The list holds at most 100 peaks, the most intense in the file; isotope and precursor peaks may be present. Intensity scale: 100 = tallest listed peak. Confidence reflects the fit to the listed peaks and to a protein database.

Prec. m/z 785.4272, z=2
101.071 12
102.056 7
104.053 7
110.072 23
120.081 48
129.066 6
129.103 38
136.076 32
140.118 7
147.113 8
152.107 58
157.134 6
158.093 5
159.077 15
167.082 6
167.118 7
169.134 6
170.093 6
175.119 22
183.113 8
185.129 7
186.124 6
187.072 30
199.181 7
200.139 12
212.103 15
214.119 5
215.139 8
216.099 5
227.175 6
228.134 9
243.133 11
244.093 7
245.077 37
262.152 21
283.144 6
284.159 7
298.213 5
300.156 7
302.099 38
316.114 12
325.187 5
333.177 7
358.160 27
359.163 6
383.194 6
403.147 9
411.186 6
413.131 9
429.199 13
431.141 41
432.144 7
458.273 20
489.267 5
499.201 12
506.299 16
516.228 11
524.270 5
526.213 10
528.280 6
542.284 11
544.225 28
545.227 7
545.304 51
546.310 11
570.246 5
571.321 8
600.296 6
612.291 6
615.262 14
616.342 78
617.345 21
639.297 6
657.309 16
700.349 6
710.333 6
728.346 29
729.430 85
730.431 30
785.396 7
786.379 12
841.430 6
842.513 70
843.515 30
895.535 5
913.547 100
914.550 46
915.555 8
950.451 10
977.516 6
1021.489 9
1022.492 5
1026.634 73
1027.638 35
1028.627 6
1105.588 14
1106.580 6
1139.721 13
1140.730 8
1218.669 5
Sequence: DADELLAILASK[+68.0262]SR
Probability correct: 0.99
Other contenders: none
PTMs: crotonylation on K12
Mass error: -0.7 ppm
Bond coverage: 12 of 13
From protein: Trehalose-6-phosphate hydrolase (treC, P28904)
Position in protein: 397-410
Precursor neutral mass: 1568.840 Da
Stretches of unproven order: D1-A2
Identified fragments: 102.056: imm E, 157.134: internal-LA-CO, 158.093: y1-NH3, 159.077: a2, 175.119: y1, 185.129: internal-LA, 187.072: b2, 199.181: internal-LL-CO, 215.139: internal-EL-CO, 227.175: internal-LL, 243.133: internal-EL, 245.077: internal-DE, 262.152: y2, 284.159: internal-SK[+68.0262], 298.213: internal-LLA, 302.099: b3, 316.114: internal-ADE, 358.160: internal-DEL, 359.163: internal-DEL 13C, 403.147: a4, 413.131: b4-H2O, 429.199: internal-ADEL, 431.141: b4, 432.144: b4 13C, 458.273: y3, 516.228: a5, 526.213: b5-H2O, 528.280: y4-NH3, 544.225: b5, 545.227: b5 13C, 545.304: y4, 546.310: y4 13C, 616.342: y5, 617.345: y5 13C, 639.297: b6-H2O, 657.309: b6, 700.349: a7, 710.333: b7-H2O, 728.346: b7, 729.430: y6, 730.431: y6 13C, 841.430: b8, 842.513: y7, 843.515: y7 13C, 895.535: y8-H2O, 913.547: y8, 914.550: y8 13C, 915.555: y8 13C2, 1026.634: y9, 1027.638: y9 13C, 1139.721: y10, 1140.730: y10 13C

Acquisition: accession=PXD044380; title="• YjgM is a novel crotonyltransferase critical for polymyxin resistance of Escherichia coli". The origin of the sample is Escherichia coli. Sample details: material: whole-cell protein; genotype: wild type; extract: crotonyl-lysine peptide enrichment. The digesting enzyme was trypsin. Instrument used: Q Exactive. Fragmentation used: HCD.